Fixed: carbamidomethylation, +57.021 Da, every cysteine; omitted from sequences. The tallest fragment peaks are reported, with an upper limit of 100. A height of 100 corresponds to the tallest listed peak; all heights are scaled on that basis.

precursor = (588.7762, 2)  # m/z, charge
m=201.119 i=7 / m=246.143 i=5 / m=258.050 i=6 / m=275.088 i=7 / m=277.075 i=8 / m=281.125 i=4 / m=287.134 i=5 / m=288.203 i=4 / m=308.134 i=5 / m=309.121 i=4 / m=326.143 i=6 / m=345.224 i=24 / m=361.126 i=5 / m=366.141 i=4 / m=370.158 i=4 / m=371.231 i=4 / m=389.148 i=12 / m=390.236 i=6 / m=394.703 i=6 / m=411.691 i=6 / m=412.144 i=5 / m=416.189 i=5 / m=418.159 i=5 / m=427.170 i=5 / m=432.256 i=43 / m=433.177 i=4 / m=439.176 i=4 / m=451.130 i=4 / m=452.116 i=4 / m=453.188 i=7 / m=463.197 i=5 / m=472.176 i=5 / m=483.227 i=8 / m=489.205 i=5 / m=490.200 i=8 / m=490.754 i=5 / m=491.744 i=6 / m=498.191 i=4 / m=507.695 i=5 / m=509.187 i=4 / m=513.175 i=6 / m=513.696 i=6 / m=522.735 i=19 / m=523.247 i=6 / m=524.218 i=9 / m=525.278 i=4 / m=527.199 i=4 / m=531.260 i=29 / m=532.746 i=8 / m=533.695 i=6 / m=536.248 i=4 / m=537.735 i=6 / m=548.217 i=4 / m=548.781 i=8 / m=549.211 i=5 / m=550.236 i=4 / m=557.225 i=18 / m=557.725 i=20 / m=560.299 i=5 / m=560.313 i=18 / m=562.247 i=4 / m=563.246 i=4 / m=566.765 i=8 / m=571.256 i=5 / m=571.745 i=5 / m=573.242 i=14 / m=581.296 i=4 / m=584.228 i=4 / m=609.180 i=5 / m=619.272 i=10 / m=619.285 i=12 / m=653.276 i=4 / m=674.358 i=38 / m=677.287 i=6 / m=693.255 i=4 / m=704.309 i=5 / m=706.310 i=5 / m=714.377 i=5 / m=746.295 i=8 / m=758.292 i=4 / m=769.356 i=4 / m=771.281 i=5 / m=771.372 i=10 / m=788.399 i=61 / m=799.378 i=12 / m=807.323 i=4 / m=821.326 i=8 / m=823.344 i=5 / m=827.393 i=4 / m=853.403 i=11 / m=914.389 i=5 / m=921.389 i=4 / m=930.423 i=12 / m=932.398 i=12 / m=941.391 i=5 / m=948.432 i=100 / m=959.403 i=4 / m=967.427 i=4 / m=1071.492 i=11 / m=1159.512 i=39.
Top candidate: DLCNNQSGLR
Confidence: 0.99
PTMs: only the fixed ones; Bond coverage: 8 of 9; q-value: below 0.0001; Source protein: D-aminopeptidase (dap, Q579G4); Position in protein: 102-111; Stretches of unproven order: L9-R10
Assignments:
  948.432 y8
  788.399 y7
  432.256 y4
  674.358 y6
  531.260 y9 2+
  345.224 y3
  560.313 y5
  389.148 b3
  930.423 y8-H2O
  771.372 y7-NH3
  394.703 y7 2+
  288.203 y2

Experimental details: Biological source: Brucella abortus. Conditions of this sample: material: cell lysate; extract: Strep-tag affinity pull-down of MpcA (MagStrep XT beads). Digestion enzyme: trypsin. The peptides were measured on timsTOF Pro.